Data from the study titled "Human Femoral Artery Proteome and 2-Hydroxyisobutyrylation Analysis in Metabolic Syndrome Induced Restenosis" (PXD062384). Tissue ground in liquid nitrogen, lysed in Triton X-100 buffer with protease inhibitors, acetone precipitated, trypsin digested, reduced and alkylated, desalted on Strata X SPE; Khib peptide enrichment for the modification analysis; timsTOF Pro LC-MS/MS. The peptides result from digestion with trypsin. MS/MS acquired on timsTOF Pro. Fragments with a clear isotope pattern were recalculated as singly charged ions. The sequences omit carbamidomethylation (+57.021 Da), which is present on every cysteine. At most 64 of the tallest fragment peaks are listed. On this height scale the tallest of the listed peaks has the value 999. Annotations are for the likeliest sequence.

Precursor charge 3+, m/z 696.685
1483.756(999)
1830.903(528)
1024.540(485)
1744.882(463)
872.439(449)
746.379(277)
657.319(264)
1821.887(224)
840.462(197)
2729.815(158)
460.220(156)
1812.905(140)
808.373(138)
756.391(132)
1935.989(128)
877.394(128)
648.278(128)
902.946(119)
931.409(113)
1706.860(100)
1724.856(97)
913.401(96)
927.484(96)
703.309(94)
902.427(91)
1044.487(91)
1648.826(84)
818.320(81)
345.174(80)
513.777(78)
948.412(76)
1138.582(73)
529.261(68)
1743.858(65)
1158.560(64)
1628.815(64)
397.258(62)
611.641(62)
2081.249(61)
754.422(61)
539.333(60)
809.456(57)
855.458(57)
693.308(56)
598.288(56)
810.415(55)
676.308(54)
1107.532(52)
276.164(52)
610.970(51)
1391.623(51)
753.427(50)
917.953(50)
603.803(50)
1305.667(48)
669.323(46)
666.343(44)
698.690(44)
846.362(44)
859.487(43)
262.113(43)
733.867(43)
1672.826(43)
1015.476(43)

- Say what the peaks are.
  397.258: y3 +LHK, 539.333: y5 +AA, 753.427: y7 +DV, 840.462: y8 +S, 927.484: y9 +S, 1024.540: y10 +P, 1138.582: y11 +N, 1483.756: y14 +PTF, 1743.858: y16 +PY, 872.439: y16++, 1830.903: y17 +S, 610.970: y17+++, 345.174: b4, 733.867: y14-NH3++, 1628.815: y15-H2O, 1812.905: y17-H2O, 460.220: int. PTFN

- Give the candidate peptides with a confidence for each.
  SAVSPYPTFNPSSDVAALHK
Est. probability: 99%